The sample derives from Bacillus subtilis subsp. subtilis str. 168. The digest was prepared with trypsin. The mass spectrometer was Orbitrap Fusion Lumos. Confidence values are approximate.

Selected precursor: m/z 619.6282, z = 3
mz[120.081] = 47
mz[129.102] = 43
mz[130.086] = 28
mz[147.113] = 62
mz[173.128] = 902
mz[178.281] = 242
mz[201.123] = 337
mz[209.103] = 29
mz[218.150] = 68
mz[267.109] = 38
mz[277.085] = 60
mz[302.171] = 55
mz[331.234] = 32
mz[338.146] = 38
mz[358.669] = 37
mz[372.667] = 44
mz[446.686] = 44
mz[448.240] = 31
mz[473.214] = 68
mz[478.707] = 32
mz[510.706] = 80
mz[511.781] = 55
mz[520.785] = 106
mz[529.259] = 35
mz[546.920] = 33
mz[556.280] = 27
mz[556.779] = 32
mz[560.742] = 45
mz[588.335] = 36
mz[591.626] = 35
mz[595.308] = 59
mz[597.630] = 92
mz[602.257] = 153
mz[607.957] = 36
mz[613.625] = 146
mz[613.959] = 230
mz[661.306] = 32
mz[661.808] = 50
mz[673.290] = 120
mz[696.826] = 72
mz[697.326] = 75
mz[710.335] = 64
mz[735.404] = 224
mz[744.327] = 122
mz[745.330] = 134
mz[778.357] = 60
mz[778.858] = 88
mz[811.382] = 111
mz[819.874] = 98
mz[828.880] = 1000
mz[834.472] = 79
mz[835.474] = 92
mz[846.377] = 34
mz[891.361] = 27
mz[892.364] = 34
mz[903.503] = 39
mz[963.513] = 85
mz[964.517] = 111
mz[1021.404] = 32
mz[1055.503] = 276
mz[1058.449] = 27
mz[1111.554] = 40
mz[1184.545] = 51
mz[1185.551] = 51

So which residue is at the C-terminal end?
Lysine [K].

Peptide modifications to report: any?
Negative.

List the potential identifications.
TVTYAHEPFTDFTEAK
How sure: 99%

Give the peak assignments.
ion	m/z
y14^2	828.880
a2	173.128
b2	201.123
y9	1055.503
precursor-H2O^3 iso1	613.959
precursor-H2O^3	613.625
y7	811.382
y14-H2O^2	819.874
y13^2 iso1	778.858
y12^2 iso1	697.326
y12^2	696.826
TYAH internal	473.214
y2	218.150
y6	710.335
y1	147.113
y13^2	778.357
y5	595.308
b3	302.171
y10 iso1	1185.551
y10	1184.545
y11^2 iso1	661.808
immonium F	120.081
y1-H2O	129.102
AHE internal	338.146
HE internal	267.109
y11^2	661.306
y4	448.240
AH internal	209.103
y1-NH3	130.086

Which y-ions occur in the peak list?
y1, y2, y4, y5, y6, y7, y9, y10, y11, y12, y13 and y14.